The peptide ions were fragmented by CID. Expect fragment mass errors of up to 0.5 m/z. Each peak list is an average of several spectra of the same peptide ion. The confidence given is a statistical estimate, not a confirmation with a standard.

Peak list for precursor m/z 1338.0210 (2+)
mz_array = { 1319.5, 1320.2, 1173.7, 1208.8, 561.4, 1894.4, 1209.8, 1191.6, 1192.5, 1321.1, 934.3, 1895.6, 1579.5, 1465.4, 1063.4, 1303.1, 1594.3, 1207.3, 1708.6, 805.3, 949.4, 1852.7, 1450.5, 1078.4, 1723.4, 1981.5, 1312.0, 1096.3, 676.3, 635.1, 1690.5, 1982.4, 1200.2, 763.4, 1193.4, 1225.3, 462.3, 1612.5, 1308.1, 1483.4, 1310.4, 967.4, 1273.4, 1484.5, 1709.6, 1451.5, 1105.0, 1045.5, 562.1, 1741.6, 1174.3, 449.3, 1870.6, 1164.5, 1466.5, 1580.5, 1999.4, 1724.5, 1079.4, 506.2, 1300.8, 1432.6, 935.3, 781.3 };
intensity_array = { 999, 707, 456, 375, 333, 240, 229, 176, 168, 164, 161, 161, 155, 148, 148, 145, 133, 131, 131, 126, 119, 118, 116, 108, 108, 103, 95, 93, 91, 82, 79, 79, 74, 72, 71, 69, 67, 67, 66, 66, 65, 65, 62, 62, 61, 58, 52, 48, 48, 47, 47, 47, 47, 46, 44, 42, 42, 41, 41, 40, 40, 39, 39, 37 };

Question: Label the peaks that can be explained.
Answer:
m/z 462.3: y_4
m/z 506.2: b_5-H2O
m/z 561.4: y_5
m/z 635.1: b_6-H2O
m/z 676.3: y_6
m/z 781.3: b_7
m/z 805.3: y_7
m/z 934.3: y_8
m/z 935.3: y_8 M+1
m/z 949.4: b_9-H2O
m/z 967.4: b_9
m/z 1045.5: y_9-H2O
m/z 1063.4: y_9
m/z 1078.4: b_10-H2O
m/z 1096.3: b_10
m/z 1105.0: y_19++
m/z 1164.5: y_20-H2O++
m/z 1173.7: y_20++
m/z 1207.3: b_11-H2O or b_21++
m/z 1208.8: y_21++
m/z 1225.3: b_11
m/z 1273.4: y_22++
m/z 1432.6: y_12-H2O
m/z 1450.5: y_12
m/z 1451.5: y_12 M+1
m/z 1465.4: b_13-H2O
m/z 1483.4: b_13
m/z 1484.5: b_13 M+1
m/z 1579.5: y_13
m/z 1580.5: y_13 M+1
m/z 1612.5: b_14
m/z 1690.5: y_14-H2O
m/z 1708.6: y_14
m/z 1709.6: y_14 M+1
m/z 1741.6: b_15
m/z 1852.7: b_16-H2O
m/z 1870.6: b_16
m/z 1981.5: b_17-H2O
m/z 1982.4: b_17-H2O M+1

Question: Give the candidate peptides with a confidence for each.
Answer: EEAHGEQGEEEEEEEEEDVAESR
Confidence in the match: 99%

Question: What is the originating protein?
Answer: Nischarin (Nisch, Q4G017), residues 630 to 652.

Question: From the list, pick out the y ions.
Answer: y4, y5, y6, y7, y8, y9, y12, y13, y14, y19, y20, y21 and y22.

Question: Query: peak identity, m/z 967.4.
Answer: m/z: 967.4 | Ion: b_9 | Description: the first 9 residues (EEAHGEQGE), charge 1+